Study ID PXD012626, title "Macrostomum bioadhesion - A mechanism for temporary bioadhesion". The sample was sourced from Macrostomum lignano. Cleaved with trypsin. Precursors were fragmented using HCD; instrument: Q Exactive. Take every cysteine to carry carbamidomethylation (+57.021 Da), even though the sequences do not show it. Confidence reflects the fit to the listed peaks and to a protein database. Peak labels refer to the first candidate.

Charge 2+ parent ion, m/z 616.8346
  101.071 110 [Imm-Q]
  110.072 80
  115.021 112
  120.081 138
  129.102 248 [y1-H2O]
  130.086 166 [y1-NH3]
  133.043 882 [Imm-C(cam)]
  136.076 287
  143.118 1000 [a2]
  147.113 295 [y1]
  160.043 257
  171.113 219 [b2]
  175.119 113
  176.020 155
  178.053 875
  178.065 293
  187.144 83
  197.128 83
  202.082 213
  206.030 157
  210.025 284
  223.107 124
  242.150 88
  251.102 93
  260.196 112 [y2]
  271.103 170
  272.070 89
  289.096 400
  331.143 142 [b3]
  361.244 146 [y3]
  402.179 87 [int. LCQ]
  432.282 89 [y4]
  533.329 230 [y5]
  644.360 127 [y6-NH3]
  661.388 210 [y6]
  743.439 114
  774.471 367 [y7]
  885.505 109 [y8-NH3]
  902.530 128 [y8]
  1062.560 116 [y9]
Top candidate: GLCQLQTATIK
Conf.: secure
Mods: only the fixed ones
Calculated monoisotopic mass: 1231.6595 Da
Mass error: -3.9 ppm
Bond coverage: 9 of 10
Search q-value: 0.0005
Order not shown by the fragments: G1-L2